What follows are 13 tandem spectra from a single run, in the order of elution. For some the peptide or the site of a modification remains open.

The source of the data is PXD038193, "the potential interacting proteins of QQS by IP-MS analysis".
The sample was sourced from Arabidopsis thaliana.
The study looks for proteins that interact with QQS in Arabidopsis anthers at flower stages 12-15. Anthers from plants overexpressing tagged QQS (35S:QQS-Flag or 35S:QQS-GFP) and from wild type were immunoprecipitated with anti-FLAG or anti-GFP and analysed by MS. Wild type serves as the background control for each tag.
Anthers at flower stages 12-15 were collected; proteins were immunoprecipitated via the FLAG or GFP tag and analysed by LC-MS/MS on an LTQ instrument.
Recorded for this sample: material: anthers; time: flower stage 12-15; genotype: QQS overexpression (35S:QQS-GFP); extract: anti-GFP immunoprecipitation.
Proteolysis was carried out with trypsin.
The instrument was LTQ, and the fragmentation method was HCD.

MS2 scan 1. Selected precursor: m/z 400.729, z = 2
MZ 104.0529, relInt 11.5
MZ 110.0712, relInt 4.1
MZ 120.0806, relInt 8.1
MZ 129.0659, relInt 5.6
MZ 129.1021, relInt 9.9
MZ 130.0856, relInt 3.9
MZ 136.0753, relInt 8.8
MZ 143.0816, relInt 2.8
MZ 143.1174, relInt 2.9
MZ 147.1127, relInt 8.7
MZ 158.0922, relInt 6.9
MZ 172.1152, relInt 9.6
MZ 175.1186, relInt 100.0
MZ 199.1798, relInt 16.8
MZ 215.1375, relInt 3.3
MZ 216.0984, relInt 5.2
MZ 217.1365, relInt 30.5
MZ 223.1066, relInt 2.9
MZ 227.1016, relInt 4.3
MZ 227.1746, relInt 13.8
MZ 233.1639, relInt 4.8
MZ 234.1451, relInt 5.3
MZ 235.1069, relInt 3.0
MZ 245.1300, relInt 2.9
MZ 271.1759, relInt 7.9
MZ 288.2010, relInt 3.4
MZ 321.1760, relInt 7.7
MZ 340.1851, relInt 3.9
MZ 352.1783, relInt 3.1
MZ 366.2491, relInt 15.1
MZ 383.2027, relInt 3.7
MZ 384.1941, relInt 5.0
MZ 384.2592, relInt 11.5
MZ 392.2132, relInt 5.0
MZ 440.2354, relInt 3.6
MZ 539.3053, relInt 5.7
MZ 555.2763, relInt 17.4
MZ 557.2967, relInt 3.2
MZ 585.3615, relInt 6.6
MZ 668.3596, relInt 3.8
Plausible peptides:
#1 TNPEIVK - 0.75
Labelled peaks:
m/z 129.10: y1-H2O
m/z 130.09: y1-NH3
m/z 147.11: y1
m/z 216.10: b2
m/z 392.21: parent-NH3^2+
m/z 555.28: b5
m/z 585.36: y5

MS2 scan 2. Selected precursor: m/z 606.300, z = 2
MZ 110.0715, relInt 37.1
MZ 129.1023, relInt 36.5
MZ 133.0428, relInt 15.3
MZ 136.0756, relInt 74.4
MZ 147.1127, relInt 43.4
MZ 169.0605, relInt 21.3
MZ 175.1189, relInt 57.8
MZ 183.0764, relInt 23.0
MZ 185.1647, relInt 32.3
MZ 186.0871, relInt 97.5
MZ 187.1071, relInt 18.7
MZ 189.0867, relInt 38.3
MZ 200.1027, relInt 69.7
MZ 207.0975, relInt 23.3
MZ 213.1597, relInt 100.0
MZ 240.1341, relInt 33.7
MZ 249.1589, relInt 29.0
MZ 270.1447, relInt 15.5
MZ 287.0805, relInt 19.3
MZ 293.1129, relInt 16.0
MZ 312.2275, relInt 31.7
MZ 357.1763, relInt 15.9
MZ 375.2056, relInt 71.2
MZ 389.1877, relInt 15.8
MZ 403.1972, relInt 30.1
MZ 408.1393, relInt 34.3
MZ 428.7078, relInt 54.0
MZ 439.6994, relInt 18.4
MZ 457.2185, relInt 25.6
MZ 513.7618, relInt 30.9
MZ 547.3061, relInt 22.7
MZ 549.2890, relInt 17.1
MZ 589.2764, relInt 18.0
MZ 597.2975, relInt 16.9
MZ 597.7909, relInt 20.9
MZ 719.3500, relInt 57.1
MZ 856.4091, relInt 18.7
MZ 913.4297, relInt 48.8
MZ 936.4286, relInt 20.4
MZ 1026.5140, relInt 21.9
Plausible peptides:
#1 GQLGHGDMIQR - 0.99
Labelled peaks:
m/z 110.07: immonium H
m/z 169.06: b2-NH3
m/z 175.12: y1
m/z 186.09: b2
m/z 428.71: y7^2+
m/z 457.22: y8^2+
m/z 513.76: y9^2+
m/z 547.31: y4
m/z 597.30: parent-H2O^2+
m/z 597.79: parent-NH3^2+
m/z 719.35: y6
m/z 856.41: y7
m/z 913.43: y8
m/z 1026.51: y9

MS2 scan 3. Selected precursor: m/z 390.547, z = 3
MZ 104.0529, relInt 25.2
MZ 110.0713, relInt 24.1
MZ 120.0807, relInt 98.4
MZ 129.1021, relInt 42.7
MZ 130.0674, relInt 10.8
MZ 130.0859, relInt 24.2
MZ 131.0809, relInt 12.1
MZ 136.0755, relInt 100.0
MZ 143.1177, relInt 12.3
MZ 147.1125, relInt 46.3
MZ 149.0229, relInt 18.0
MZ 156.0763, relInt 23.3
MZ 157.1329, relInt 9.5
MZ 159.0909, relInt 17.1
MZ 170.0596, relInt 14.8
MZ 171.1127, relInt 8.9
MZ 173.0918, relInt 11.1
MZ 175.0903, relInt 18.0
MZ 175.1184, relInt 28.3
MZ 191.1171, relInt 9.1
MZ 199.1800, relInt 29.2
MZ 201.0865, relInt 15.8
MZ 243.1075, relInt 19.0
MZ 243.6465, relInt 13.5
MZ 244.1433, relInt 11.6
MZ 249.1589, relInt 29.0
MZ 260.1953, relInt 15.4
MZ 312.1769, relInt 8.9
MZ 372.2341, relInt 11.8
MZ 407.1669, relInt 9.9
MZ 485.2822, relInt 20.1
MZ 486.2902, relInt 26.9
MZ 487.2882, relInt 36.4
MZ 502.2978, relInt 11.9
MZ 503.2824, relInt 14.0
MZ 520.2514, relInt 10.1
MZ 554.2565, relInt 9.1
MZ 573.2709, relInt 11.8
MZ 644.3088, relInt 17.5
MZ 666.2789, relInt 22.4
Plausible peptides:
#1 LLAEVASSHSR - 0.90
Labelled peaks:
m/z 110.07: immonium H
m/z 175.12: y1
m/z 199.18: a2
m/z 244.14: y2-H2O
m/z 573.27: y5
m/z 644.31: y6

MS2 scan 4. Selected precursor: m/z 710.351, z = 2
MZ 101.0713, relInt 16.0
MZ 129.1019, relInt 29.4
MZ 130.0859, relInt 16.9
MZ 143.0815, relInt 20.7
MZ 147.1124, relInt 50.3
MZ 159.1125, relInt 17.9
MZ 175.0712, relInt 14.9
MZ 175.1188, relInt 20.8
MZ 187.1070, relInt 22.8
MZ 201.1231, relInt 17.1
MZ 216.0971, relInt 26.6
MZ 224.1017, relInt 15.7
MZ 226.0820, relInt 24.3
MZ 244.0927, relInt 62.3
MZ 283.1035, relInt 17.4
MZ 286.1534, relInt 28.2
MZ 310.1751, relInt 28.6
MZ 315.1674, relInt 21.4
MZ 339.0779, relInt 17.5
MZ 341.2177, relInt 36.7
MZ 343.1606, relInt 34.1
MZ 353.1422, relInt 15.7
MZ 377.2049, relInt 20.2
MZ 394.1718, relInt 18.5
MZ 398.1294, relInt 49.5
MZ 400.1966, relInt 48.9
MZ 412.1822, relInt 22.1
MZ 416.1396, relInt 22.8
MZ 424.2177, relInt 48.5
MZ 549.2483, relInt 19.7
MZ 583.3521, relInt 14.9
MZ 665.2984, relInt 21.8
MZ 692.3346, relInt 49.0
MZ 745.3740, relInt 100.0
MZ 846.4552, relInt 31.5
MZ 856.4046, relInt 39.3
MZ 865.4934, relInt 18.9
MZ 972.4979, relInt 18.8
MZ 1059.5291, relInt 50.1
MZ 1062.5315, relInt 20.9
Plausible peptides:
#1 SSSVSVQPVSEDAK - 0.90
Labelled peaks:
m/z 101.07: immonium Q
m/z 129.10: y1-H2O
m/z 130.09: y1-NH3
m/z 147.11: y1
m/z 175.07: b2
m/z 201.12: y2-NH3
m/z 244.09: b3-H2O
m/z 315.17: y3-H2O
m/z 343.16: b4-H2O
m/z 549.25: y5
m/z 745.37: y7
m/z 856.40: y8-NH3
m/z 972.50: y9
m/z 1059.53: y10

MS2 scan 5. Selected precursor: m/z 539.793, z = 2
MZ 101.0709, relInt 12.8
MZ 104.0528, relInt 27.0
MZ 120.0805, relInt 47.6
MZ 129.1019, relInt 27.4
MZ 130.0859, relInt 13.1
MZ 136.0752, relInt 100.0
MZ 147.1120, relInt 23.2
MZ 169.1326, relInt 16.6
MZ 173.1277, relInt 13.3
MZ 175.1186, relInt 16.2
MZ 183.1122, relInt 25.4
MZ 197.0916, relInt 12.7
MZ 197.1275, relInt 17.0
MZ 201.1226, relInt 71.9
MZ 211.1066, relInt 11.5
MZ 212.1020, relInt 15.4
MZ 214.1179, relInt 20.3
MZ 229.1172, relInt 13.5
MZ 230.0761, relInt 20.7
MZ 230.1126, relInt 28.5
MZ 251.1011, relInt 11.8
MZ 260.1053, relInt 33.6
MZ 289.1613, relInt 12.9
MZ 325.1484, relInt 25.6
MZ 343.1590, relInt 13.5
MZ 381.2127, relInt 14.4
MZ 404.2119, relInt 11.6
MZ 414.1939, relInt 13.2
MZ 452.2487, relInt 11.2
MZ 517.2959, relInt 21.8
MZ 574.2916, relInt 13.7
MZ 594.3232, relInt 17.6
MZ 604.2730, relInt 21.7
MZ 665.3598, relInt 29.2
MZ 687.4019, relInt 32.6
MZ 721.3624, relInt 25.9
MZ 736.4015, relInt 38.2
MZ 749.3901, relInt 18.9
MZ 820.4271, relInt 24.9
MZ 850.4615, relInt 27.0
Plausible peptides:
#1 EVYGLIQEK - 0.99
Labelled peaks:
m/z 101.07: immonium Q
m/z 129.10: y1-H2O
m/z 130.09: y1-NH3
m/z 136.08: immonium Y
m/z 147.11: y1
m/z 201.12: a2
m/z 211.11: b2-H2O
m/z 229.12: b2
m/z 404.21: y3
m/z 517.30: y4
m/z 687.40: y6
m/z 850.46: y7

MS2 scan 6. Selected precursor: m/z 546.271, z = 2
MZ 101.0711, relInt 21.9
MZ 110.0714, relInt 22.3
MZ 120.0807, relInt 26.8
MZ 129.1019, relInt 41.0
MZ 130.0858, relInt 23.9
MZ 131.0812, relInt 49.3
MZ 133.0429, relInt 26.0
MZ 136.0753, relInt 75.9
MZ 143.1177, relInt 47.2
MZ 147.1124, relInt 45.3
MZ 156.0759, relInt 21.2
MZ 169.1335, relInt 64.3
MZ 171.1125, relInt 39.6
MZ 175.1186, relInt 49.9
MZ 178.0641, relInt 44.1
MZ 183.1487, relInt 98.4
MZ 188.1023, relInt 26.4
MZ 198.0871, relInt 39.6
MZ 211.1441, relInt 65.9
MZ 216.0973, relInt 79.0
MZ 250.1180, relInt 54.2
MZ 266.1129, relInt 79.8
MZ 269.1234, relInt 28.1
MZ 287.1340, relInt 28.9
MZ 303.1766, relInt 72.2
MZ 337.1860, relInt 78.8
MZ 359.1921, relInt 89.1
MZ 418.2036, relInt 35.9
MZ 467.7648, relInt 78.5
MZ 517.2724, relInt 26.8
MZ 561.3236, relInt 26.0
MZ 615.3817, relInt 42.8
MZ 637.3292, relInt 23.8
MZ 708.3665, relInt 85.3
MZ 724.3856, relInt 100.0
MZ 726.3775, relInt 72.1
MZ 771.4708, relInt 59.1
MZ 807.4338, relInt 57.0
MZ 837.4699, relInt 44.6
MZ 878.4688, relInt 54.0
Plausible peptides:
#1 C[+57.0215]C[+57.0215]GVLEVVR - 0.90
Labelled peaks:
m/z 133.04: a1
m/z 175.12: y1
m/z 615.38: y5
m/z 771.47: y7

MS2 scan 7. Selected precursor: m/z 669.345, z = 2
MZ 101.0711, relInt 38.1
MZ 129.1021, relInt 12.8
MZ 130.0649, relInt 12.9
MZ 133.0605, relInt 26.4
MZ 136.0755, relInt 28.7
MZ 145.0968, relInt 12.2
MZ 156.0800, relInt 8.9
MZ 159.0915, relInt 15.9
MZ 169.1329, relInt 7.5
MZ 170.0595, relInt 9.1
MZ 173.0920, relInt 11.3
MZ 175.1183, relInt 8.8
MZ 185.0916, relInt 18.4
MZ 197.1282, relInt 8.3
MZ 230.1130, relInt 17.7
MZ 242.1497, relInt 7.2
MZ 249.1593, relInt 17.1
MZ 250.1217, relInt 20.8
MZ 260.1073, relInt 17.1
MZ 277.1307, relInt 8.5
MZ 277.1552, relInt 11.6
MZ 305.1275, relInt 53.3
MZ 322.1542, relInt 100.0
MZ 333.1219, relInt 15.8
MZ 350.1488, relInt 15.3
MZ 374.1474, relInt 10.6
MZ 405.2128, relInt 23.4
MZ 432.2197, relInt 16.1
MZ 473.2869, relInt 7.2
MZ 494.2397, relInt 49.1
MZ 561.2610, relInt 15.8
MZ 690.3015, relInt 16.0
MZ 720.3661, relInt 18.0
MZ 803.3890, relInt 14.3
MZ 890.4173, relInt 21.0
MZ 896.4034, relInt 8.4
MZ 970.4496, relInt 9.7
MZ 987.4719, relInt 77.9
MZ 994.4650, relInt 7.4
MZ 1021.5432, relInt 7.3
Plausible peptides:
#1 TSGASYNALGLAGR - 0.60
Labelled peaks:
m/z 136.08: immonium Y
m/z 175.12: y1
m/z 473.29: y5
m/z 1021.54: y10

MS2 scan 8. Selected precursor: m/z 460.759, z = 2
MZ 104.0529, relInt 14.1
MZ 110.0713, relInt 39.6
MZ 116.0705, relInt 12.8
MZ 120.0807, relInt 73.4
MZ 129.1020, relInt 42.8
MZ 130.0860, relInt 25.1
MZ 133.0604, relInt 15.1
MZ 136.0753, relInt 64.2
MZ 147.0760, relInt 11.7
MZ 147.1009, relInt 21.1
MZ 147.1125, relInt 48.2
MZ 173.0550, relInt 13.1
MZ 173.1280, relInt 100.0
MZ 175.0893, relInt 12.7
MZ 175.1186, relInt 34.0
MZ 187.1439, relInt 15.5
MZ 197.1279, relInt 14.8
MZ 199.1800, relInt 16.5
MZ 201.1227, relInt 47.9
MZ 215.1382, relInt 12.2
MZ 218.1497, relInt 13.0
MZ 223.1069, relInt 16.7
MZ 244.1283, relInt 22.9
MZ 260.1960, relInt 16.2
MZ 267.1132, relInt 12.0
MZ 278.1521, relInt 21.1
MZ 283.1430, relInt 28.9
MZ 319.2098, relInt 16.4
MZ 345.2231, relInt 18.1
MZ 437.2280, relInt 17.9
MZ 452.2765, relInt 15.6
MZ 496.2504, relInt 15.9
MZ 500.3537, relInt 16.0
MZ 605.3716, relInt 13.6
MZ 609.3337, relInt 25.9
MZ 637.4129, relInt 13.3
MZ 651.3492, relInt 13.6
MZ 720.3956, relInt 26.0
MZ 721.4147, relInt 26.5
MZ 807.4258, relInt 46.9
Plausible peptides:
#1 LSDLTLMK - 0.99
Labelled peaks:
m/z 104.05: immonium M
m/z 129.10: y1-H2O
m/z 130.09: y1-NH3
m/z 147.11: y1
m/z 173.13: a2
m/z 201.12: b2
m/z 278.15: y2
m/z 605.37: y5
m/z 720.40: y6
m/z 807.43: y7

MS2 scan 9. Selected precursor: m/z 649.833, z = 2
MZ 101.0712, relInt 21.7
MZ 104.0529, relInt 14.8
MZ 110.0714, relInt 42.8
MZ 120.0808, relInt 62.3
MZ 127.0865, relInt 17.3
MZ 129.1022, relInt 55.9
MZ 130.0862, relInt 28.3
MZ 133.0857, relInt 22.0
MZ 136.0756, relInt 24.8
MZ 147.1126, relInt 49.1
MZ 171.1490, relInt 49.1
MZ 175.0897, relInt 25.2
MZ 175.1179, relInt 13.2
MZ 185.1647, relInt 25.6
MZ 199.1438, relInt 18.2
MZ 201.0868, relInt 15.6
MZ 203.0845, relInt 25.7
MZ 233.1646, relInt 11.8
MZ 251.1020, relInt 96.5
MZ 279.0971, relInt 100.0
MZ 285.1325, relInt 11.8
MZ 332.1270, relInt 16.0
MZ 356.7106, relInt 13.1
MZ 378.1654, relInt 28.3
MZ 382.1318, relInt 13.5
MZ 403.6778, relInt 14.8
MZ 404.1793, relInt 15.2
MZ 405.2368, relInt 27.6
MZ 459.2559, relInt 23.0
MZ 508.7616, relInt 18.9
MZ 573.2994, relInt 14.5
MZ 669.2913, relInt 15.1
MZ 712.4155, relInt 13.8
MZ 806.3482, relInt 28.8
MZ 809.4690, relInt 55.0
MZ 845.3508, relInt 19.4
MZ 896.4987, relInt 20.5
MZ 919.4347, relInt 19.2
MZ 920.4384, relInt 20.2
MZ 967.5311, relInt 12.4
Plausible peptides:
#1 AMEASPPPVFPR - 0.99
Labelled peaks:
m/z 104.05: immonium M
m/z 120.08: immonium F
m/z 175.09: a2
m/z 175.12: y1
m/z 203.08: b2
m/z 332.13: b3
m/z 356.71: y6^2+
m/z 405.24: y7^2+
m/z 712.42: y6
m/z 809.47: y7
m/z 896.50: y8
m/z 967.53: y9

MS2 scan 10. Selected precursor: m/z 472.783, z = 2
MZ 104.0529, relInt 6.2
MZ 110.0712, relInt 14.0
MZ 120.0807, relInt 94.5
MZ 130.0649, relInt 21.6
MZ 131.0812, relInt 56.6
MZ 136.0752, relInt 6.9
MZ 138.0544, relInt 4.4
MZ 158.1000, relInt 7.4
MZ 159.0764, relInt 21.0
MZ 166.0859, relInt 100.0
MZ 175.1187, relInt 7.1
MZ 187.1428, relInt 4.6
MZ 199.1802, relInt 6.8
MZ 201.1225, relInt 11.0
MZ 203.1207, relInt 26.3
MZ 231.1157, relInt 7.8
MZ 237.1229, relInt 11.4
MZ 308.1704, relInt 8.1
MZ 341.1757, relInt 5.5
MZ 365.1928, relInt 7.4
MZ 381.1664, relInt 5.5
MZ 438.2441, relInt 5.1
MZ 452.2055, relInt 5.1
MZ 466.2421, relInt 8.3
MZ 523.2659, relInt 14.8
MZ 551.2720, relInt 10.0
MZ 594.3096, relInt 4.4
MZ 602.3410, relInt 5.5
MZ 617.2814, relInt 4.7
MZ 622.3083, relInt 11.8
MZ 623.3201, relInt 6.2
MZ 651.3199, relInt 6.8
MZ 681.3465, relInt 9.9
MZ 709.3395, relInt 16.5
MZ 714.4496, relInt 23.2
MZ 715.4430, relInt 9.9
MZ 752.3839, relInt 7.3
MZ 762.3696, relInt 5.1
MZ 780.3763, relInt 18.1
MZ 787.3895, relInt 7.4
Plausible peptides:
#1 MVALEIIR - 0.90
Labelled peaks:
m/z 104.05: immonium M
m/z 175.12: y1
m/z 203.12: a2
m/z 231.12: b2
m/z 714.45: y6

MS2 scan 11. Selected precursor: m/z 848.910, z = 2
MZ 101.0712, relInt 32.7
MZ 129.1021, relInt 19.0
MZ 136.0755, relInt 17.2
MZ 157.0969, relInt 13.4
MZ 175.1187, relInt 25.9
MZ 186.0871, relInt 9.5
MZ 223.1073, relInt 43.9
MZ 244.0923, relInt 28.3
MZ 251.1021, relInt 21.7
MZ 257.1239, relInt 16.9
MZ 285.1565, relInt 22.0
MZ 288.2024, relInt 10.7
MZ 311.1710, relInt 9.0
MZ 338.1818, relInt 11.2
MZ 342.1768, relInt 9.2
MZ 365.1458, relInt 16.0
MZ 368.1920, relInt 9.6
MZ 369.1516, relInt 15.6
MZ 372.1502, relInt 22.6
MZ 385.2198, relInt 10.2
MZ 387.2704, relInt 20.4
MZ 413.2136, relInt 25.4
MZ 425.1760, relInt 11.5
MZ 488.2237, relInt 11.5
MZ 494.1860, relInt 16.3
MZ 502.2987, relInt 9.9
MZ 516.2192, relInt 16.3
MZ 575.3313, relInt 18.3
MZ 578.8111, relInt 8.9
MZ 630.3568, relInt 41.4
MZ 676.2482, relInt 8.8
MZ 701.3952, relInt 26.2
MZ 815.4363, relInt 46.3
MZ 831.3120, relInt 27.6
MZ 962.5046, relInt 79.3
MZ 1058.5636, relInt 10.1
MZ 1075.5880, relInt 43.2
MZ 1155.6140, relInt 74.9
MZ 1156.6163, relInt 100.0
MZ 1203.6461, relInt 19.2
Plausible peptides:
#1 SYNEQLFNAGADVLR - 0.90
Labelled peaks:
m/z 101.07: immonium Q
m/z 136.08: immonium Y
m/z 175.12: y1
m/z 186.09: internal-NA
m/z 223.11: a2
m/z 244.09: internal-NE
m/z 251.10: b2
m/z 288.20: y2
m/z 365.15: b3
m/z 372.15: internal-NEQ
m/z 387.27: y3
m/z 494.19: b4
m/z 502.30: y4
m/z 630.36: y6
m/z 701.40: y7
m/z 815.44: y8
m/z 962.50: y9
m/z 1058.56: y10-NH3
m/z 1075.59: y10
m/z 1203.65: y11
Likely interfering peptide: GVQGAQPGPTLDWITR, 2+, precursor 848.44. Ions: b2 157.10, b3 285.16, b4 342.18, b5 413.21, y4 575.33, y10 1155.61

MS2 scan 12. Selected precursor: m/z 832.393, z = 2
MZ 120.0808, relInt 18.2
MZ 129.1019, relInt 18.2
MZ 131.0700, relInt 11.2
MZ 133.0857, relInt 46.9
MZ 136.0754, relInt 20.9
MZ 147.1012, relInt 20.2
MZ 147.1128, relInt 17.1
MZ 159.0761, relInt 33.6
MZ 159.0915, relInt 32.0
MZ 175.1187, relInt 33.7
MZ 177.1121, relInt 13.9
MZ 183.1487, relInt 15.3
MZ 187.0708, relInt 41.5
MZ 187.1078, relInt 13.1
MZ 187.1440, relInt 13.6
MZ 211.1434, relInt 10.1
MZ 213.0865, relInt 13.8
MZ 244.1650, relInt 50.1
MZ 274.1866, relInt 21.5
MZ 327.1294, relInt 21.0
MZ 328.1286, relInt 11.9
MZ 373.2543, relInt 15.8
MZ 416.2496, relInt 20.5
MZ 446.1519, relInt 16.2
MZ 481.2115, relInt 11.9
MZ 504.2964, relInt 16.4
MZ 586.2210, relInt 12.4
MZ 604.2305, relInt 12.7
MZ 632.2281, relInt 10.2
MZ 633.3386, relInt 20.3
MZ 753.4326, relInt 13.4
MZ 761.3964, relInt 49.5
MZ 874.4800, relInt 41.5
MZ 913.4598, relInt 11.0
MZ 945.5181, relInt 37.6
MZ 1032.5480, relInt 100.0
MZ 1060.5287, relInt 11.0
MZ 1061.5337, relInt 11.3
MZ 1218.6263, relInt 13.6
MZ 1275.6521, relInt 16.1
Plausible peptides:
#1 DASDGWSAIQEMVVR - 0.99
Labelled peaks:
m/z 159.08: a2
m/z 159.09: immonium W
m/z 175.12: y1
m/z 187.07: b2
m/z 274.19: y2
m/z 373.25: y3
m/z 446.15: b5
m/z 504.30: y4
m/z 632.23: b6
m/z 633.34: y5
m/z 761.40: y6
m/z 874.48: y7
m/z 945.52: y8
m/z 1032.55: y9
m/z 1218.63: y10
m/z 1275.65: y11

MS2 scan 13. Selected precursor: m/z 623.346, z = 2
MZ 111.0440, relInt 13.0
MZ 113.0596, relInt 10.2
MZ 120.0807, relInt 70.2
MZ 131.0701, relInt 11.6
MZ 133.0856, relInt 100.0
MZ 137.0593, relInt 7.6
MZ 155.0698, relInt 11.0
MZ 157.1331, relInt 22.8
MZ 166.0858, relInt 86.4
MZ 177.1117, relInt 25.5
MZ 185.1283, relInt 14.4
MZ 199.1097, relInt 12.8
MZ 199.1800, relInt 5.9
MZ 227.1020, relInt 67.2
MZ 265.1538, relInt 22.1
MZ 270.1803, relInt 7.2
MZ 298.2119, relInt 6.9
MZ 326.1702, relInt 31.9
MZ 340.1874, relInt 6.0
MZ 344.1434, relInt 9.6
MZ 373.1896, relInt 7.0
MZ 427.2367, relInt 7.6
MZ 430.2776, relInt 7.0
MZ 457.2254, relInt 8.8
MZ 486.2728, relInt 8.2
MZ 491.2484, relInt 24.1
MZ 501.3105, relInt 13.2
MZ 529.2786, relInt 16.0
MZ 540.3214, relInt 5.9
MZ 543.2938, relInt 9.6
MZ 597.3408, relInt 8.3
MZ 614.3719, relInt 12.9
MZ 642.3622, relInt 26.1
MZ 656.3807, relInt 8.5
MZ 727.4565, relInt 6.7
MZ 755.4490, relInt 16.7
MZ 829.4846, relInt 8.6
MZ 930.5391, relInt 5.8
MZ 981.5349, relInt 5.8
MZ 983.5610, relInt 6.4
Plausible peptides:
#1 TVRDVALRC[+57.0215]R - 0.60
Labelled peaks:
m/z 491.25: y3
m/z 642.36: b6
m/z 755.45: b7